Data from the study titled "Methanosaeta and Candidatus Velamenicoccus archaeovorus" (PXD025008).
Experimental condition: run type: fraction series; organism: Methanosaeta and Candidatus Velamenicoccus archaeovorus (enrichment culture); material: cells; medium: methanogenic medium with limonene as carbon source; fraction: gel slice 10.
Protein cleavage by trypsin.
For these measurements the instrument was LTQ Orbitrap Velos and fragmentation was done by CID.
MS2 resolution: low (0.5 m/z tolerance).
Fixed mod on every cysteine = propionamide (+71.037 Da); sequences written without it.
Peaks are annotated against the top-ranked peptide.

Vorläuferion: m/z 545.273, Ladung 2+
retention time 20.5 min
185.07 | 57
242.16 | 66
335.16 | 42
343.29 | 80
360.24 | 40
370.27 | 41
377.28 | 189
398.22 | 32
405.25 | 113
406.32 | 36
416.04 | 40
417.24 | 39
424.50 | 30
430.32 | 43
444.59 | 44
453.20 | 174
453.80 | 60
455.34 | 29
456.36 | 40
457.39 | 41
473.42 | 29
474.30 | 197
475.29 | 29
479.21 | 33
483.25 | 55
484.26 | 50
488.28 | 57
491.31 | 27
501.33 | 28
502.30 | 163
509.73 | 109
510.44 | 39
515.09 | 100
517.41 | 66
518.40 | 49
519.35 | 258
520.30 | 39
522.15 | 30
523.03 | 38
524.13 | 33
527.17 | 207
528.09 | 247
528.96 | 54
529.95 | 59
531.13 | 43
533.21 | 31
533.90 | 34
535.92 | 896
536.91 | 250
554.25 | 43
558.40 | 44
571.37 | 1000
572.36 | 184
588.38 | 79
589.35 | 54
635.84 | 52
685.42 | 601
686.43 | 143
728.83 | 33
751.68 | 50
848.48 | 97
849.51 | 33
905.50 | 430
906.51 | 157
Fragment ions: 360.24 [y3 +NAR], 474.30 [y4 +N], 571.37 [y5 +P], 685.42 [y6 +N], 848.48 [y7 +Y], 905.50 [y8 +G], 453.20 [y8^2+], 509.73 [y9^2+ +L], 242.16 [b3 +ALG], 405.25 [b4 +Y], 519.35 [b5 +N], 456.36 [y4-18], 501.33 [b5-18], 502.30 [b5-17], 377.28 [a4], 491.31 [a5], 588.38 [a6], 343.29 [y6^2+ or y3-17], 535.92 [p-18^2+], 406.32 [b4 isotope], 475.29 [y4 isotope], 520.30 [b5 isotope], 572.36 [y5 isotope], 686.43 [y6 isotope], 849.51 [y7 isotope], 906.51 [y8 isotope]
Top candidate: ALGYNPNNAR
Reliability: 0.99
Other candidates: nothing close
Elemental formula: C46H72N16O15; Bonds covered: 7 of 9; Measured neutral mass: 1088.531 Da